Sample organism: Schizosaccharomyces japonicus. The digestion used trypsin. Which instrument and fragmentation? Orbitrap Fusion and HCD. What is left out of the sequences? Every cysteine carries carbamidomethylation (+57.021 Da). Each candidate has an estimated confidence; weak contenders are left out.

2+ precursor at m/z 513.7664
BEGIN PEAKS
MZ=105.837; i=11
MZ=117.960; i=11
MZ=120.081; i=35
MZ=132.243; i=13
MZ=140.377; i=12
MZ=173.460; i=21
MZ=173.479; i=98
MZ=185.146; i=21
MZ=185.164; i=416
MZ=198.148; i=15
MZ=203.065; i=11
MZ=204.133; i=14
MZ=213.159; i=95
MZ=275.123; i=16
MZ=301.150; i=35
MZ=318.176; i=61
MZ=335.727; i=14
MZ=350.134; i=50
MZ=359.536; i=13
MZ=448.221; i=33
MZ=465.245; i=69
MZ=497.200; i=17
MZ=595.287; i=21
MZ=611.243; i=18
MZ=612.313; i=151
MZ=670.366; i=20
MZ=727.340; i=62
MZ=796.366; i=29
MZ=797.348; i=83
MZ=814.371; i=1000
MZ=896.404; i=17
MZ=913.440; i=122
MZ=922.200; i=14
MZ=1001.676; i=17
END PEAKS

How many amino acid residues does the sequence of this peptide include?
The peptide has 9 residues.

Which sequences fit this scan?
LVSDFFNGK, almost certain

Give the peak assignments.
120.081 imm(F), 185.164 a2, 203.065 internal-SD, 204.133 y2, 213.159 b2, 301.150 y3-NH3, 318.176 y3, 350.134 internal-SDF, 448.221 y4-NH3, 465.245 y4, 497.200 internal-SDFF, 595.287 y5-NH3, 612.313 y5, 727.340 y6, 796.366 y7-H2O, 797.348 y7-NH3, 814.371 y7, 913.440 y8

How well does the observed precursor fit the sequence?
theoretical_mz=513.7664; error=0.0 ppm.

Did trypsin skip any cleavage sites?
No site was missed.

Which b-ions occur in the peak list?
b2.